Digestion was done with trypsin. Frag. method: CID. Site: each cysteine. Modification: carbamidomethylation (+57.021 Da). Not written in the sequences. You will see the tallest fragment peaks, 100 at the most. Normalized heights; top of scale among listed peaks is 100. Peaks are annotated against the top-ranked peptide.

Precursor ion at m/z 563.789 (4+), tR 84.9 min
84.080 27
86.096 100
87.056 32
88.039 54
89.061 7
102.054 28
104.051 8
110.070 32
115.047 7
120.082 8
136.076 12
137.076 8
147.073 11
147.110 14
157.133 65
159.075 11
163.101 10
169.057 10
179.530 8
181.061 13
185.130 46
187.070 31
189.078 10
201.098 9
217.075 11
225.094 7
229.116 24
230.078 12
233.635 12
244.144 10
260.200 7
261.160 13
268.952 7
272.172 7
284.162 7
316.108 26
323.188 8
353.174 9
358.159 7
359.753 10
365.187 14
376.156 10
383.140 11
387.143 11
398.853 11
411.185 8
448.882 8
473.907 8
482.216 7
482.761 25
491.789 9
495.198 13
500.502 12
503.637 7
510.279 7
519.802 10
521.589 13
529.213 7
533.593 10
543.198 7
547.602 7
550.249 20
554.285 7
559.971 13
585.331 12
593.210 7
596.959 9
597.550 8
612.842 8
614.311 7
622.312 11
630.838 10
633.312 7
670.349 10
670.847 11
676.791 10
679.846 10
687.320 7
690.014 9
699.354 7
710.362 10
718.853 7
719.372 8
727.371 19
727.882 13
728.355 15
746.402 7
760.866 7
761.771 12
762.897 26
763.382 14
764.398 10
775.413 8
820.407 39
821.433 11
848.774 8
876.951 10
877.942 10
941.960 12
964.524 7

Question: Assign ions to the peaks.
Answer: 84.08 [immonium K-NH3], 86.10 [immonium L/I], 87.06 [immonium N], 88.04 [immonium D], 102.05 [immonium E], 110.07 [immonium H], 120.08 [immonium F], 157.13 [a2+], 185.13 [b2+], 260.20 [y2+], 284.16 [y5-H2O++], 358.16 [int(DEL)], 482.22 [b5-H2O+], 482.76 [y8++], 585.33 [y5+], 612.84 [y10++], 670.35 [y11++], 670.85 [y11++ isotope], 690.01 [y18+++], 718.85 [y12-NH3++], 727.37 [y12++], 728.36 [b7+], 760.87 [b14-H2O++], 762.90 [y13++], 820.41 [y14++], 876.95 [y15++], 964.52 [y8+]

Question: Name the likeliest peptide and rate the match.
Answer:
1. ALADELDANDFLHIETSHLK, 0.99

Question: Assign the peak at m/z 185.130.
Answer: The ion at m/z 185.130 is b2+, corresponding to the first 2 residues (AL), charge 1+.

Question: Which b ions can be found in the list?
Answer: b2 and b7.

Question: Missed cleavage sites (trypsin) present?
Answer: None present.